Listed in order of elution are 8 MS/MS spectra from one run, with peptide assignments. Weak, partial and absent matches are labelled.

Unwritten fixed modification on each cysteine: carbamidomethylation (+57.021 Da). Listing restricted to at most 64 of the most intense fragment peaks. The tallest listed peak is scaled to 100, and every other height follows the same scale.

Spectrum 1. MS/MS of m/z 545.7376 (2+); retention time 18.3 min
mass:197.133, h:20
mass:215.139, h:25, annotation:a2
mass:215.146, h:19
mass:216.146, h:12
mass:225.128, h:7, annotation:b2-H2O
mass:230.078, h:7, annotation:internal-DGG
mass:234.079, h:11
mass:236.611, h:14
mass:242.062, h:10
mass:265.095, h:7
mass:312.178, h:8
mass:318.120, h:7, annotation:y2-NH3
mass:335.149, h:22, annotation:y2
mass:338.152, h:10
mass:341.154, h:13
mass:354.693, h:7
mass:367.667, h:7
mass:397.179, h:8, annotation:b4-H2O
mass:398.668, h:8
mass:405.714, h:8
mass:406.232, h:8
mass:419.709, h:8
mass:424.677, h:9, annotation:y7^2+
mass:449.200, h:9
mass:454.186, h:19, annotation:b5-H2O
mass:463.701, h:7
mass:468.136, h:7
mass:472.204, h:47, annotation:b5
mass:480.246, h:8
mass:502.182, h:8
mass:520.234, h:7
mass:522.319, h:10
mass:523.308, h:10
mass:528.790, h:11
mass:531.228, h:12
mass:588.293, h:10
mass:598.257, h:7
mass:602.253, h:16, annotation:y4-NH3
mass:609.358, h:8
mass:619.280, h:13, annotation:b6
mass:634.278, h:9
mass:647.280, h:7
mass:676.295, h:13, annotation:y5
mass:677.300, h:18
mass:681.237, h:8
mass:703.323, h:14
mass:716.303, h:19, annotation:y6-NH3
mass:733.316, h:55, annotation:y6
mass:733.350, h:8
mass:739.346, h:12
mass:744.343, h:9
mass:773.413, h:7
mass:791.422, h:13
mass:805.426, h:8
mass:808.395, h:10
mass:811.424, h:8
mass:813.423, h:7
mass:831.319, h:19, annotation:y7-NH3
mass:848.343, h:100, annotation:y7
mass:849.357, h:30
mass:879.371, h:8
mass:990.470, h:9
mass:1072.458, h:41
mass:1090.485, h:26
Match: [Formyl]-TIDGGFHCR [85%]
Share of listed intensity explained: 42%

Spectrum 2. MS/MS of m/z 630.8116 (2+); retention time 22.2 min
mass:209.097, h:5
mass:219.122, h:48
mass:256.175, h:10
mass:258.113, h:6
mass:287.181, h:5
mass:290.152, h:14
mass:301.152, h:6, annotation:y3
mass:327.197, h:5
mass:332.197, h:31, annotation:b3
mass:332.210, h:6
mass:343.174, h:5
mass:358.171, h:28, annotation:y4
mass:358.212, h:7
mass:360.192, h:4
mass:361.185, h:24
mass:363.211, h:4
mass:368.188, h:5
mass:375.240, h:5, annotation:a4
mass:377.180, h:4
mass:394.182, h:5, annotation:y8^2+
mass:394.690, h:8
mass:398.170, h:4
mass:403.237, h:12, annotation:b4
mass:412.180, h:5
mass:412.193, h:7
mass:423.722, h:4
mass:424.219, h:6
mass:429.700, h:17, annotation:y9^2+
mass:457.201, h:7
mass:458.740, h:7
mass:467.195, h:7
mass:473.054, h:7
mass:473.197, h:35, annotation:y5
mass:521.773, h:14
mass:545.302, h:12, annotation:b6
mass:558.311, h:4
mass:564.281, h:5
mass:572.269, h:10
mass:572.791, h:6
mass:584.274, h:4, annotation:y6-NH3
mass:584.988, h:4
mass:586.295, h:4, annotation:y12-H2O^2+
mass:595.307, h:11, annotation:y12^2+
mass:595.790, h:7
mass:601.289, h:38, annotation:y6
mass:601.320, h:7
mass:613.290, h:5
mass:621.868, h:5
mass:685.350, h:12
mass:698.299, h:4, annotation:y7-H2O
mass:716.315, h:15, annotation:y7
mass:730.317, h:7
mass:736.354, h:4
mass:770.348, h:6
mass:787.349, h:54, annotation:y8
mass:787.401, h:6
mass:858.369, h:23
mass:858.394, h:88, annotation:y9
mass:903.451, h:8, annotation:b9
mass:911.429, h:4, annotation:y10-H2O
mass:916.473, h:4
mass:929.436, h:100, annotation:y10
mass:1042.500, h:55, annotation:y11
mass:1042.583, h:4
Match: AFLAAADKDGD[Dehydrated]GK [85%]
Share of listed intensity explained: 61%

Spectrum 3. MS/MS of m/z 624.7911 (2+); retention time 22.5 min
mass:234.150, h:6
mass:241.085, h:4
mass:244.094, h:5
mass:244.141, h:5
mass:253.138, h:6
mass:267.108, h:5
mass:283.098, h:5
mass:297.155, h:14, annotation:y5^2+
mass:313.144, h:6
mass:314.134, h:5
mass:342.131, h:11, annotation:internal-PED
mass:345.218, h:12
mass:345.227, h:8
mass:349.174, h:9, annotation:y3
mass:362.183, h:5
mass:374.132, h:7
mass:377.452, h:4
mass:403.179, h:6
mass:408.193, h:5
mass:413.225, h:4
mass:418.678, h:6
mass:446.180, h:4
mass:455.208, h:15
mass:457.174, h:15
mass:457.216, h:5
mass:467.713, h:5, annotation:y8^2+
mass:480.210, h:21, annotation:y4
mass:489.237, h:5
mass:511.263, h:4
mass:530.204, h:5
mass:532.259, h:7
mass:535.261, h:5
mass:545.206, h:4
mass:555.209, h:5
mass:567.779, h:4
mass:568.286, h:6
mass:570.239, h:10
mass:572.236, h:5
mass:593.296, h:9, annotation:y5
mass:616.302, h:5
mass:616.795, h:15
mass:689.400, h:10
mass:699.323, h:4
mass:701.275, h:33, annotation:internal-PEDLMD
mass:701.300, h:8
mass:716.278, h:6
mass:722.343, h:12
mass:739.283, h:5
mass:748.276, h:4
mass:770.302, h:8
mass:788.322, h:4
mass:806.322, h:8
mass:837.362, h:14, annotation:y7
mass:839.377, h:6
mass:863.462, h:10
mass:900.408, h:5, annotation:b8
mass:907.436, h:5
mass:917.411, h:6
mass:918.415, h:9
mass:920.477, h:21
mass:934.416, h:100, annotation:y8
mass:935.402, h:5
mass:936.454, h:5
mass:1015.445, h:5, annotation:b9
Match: DAKPEDLMDSK [65%] / DAKPDELMDSK [15%]
The fragments do not clearly separate these candidates.

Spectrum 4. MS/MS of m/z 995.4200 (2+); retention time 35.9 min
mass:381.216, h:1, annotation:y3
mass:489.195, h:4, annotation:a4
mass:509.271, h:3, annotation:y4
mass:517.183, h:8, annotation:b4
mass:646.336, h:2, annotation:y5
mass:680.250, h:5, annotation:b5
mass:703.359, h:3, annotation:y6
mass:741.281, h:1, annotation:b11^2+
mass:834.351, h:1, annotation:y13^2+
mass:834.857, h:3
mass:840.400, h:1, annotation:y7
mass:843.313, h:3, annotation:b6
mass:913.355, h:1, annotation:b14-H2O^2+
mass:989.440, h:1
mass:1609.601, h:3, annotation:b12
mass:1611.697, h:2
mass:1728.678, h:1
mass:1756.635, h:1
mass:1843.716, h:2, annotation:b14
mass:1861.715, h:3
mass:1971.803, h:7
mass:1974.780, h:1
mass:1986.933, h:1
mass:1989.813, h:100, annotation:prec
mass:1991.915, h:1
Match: [Formyl]-YMGHYYCFHGHQFSK [85%]
Share of listed intensity explained: 86%

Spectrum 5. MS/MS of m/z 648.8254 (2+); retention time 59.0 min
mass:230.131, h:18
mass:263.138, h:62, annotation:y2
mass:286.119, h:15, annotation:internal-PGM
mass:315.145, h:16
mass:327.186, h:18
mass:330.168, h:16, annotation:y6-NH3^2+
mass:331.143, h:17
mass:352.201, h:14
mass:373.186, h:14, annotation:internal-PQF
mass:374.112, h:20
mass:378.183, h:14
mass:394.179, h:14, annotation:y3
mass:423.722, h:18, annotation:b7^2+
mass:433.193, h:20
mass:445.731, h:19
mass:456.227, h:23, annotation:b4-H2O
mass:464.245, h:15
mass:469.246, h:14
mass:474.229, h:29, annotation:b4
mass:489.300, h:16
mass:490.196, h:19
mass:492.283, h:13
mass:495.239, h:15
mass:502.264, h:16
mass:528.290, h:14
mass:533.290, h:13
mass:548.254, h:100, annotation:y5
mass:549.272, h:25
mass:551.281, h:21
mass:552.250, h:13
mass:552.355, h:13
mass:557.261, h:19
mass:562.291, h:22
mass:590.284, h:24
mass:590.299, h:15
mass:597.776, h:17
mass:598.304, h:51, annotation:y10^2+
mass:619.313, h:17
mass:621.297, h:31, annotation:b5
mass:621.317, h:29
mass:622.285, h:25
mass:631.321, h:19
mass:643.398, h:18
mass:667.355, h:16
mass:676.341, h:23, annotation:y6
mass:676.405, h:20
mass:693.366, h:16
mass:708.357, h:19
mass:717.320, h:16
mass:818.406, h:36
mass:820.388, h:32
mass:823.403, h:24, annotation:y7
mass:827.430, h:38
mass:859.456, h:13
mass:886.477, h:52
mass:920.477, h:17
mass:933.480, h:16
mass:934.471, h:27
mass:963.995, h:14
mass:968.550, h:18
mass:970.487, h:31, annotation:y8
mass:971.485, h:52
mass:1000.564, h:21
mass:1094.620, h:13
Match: TPQFFKPGMPF [99%]
Share of listed intensity explained: 31%

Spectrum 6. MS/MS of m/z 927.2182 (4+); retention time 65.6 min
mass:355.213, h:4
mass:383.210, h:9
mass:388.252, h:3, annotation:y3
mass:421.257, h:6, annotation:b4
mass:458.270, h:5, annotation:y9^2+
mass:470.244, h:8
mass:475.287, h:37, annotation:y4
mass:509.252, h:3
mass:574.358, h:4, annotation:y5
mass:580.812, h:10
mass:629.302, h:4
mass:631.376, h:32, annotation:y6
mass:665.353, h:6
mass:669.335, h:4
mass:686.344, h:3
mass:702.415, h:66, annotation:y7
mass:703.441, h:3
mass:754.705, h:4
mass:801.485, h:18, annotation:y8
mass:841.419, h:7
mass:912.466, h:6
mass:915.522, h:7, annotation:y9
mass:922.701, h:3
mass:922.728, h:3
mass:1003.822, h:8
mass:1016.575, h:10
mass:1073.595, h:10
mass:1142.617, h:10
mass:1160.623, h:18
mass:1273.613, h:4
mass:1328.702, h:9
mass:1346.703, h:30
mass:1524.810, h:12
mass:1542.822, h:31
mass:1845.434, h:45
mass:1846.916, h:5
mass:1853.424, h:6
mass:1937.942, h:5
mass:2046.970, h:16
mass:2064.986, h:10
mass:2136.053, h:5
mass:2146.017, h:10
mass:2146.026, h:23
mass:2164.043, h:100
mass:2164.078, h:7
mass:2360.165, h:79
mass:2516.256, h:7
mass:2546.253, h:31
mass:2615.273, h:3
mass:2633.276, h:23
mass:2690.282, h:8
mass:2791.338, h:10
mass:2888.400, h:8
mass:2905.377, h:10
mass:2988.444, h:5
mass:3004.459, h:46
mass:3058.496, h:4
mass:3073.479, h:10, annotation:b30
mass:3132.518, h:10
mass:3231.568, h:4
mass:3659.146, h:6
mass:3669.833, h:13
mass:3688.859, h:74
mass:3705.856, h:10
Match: LGIHPSSFN[Deamidated]GWILGEHGDSSVPVWSGANVAGVSLQK at M+2 [50%] / LGIHPSSFNGWILGEHGDSSVPVWSGANVAGVSLQK at M+3 [10%]
A deamidated peptide is hard to tell from a heavier isotope of the unmodified one.

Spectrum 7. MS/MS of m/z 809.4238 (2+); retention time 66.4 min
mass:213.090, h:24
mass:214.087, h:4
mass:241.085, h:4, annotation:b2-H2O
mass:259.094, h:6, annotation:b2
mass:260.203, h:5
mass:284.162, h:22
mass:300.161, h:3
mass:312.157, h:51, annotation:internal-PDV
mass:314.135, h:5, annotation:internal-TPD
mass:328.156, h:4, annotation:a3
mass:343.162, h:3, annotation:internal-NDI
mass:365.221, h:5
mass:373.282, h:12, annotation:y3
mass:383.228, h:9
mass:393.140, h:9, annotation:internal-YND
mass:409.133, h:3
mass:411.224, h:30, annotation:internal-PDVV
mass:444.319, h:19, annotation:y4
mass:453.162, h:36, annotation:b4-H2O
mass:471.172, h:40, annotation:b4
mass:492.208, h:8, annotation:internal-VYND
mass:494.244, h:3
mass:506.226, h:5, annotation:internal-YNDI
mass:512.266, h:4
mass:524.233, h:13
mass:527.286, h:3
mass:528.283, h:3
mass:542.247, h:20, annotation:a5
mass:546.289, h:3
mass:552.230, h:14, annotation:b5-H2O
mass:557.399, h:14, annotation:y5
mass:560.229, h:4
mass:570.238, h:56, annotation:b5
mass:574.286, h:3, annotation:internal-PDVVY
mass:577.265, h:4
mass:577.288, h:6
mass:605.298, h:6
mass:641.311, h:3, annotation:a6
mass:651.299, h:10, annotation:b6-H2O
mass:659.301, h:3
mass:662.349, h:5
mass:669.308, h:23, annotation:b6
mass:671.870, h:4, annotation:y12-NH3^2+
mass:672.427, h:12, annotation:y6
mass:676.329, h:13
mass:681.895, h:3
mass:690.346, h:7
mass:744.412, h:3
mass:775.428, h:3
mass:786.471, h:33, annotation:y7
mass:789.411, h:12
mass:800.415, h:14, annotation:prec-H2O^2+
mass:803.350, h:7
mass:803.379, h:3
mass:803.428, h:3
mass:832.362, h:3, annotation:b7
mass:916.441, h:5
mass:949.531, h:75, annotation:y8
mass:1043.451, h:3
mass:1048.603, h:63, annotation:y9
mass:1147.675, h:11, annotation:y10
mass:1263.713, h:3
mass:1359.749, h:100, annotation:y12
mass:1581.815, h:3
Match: [Formyl]-ETPDVVYNDIALLK [90%]
Share of listed intensity explained: 78%

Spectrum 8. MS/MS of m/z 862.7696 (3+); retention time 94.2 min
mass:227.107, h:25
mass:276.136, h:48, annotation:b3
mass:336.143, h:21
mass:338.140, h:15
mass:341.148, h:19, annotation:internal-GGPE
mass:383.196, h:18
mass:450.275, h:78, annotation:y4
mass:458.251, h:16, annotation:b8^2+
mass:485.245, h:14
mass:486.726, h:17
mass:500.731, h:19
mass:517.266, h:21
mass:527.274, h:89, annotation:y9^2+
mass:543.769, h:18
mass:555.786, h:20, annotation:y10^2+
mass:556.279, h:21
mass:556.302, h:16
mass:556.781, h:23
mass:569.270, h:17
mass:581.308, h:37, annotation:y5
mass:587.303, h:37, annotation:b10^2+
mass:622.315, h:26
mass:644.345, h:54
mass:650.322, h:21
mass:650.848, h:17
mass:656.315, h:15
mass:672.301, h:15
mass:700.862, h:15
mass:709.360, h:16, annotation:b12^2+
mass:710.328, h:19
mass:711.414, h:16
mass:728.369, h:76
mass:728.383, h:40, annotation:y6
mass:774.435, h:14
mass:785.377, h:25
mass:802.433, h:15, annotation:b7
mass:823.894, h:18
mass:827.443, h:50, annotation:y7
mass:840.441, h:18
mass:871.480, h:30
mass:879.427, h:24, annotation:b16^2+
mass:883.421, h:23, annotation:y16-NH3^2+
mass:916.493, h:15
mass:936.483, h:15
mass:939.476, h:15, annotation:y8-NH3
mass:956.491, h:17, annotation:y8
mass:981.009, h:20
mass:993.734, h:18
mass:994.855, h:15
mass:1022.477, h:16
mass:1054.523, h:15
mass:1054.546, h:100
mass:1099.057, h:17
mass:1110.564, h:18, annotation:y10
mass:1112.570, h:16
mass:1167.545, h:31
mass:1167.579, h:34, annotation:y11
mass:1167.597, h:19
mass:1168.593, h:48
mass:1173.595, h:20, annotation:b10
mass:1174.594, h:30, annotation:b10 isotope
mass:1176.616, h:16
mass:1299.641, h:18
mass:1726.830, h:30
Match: GFALLYHLEELMGGPEVFMGFVK at M+2 [99%]
Share of listed intensity explained: 39%

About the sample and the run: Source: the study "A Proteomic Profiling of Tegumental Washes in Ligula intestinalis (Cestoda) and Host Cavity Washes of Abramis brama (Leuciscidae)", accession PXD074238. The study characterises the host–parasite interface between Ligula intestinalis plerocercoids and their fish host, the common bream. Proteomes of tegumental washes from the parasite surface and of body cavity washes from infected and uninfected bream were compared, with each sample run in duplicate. The sample: extract: PBS wash with protease inhibitors. Proteolysis was carried out with trypsin. The instrument used was timsTOF Pro.